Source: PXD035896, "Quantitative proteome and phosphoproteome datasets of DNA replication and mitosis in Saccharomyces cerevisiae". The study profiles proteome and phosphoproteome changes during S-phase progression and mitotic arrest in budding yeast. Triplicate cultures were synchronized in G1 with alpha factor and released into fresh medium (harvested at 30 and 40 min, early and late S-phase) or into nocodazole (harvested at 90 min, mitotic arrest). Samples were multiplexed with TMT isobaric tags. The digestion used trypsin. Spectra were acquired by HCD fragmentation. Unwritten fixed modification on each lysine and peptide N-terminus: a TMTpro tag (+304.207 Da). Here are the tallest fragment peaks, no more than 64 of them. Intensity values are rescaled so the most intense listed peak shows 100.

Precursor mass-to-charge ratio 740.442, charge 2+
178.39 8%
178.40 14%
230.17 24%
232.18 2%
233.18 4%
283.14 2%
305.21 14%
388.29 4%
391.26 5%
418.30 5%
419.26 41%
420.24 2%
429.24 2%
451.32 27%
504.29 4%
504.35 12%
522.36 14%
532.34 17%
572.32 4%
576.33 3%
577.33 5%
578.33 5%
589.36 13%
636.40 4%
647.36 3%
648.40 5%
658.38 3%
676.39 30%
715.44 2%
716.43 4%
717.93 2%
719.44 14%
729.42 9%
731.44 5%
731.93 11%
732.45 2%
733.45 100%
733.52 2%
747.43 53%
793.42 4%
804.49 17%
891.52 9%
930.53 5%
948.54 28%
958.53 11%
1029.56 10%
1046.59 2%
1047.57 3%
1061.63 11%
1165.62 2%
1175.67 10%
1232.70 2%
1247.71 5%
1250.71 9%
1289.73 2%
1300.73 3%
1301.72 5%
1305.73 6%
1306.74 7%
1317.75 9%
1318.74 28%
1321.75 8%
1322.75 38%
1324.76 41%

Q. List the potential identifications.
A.
1. NIGSAPNAK | 0.99

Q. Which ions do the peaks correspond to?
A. y4 at 733.45, b5 at 747.43, b1 at 419.26, b4 at 676.39, y7 at 948.54, y1 at 451.32, b2 at 532.34, y5 at 804.49, tag ion at 305.21, a5 at 719.44, y2 at 522.36, b3 at 589.36, a2 at 504.35, precursor-NH3 2+ at 731.93, y8 at 1061.63, b7 at 958.53, b8 at 1029.56, y6 at 891.52, b5-H2O at 729.42, a4 at 648.40, y7-H2O at 930.53, a1 at 391.26, precursor-H2O 2+ at 731.44, y3 at 636.40, y4-NH3 at 716.43, b4-H2O at 658.38, internal APN at 283.14, y4-H2O at 715.44

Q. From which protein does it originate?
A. ATP synthase subunit f, mitochondrial (ATP17, Q06405), residues 20 to 28.

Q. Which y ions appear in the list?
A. y1, y2, y3, y4, y5, y6, y7 and y8.